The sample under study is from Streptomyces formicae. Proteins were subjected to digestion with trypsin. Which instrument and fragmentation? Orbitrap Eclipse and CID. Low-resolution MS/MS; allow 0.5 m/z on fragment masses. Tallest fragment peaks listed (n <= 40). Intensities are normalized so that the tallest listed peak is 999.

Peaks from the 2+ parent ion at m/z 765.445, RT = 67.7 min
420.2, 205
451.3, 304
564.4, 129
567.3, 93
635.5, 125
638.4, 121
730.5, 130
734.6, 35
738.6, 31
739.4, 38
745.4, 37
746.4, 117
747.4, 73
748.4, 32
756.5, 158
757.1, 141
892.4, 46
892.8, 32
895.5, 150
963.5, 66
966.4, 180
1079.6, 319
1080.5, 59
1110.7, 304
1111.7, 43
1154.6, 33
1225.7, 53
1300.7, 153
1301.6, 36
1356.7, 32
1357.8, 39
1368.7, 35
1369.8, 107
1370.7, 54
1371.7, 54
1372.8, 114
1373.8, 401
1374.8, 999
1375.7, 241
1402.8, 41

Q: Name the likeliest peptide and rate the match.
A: {"(+304.21)-DFAEQALK(+304.21)": "secure, 99%"}

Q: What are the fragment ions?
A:
- 420.2: b1
- 451.3: y1
- 564.4: y2
- 567.3: b2
- 635.5: y3
- 638.4: b3
- 739.4: a4
- 745.4: y4-H2O
- 746.4: y4-NH3
- 747.4: y4-NH3 iso1
- 756.5: prec-H2O(2+)
- 892.4: y5
- 895.5: b5
- 963.5: y6
- 966.4: b6
- 1079.6: b7
- 1080.5: b7 iso1
- 1110.7: y7
- 1111.7: y7 iso1

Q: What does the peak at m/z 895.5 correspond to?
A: The peak at m/z 895.5 is b5: the first 5 residues (DFAEQ), charge 1+.

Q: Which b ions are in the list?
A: b1, b2, b3, b5, b6 and b7.